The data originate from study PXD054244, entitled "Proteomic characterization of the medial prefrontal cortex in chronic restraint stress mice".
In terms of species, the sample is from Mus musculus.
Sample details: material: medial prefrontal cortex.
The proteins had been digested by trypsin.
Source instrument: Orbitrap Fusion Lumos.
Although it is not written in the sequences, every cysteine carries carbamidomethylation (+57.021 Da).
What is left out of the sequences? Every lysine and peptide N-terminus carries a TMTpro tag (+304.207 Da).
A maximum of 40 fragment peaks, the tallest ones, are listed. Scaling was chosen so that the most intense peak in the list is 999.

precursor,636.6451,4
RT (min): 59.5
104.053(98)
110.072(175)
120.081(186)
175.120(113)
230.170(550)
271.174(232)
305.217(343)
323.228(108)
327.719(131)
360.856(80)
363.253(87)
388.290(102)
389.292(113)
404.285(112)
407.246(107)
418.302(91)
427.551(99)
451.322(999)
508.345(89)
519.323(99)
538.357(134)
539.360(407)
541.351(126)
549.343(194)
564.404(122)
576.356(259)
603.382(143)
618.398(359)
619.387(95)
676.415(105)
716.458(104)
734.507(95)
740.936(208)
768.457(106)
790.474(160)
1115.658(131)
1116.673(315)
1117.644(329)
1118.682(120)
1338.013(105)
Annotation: imm(M) 104.05, whole tag 305.22, y1 451.32, y2 564.40, b4^2 576.36, b6^2 676.42, y4 734.51, b7^2 740.94, b8^2 790.47
Candidates, best first:
1. KLWDISEVMVGILK	0.99
Error: +5.3 ppm | Explained intensity: 32% | Cleavages seen: 7 of 13 | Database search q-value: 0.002 | Protein match: Retinol dehydrogenase 14 (Rdh14, Q9ERI6) | Location: 321-334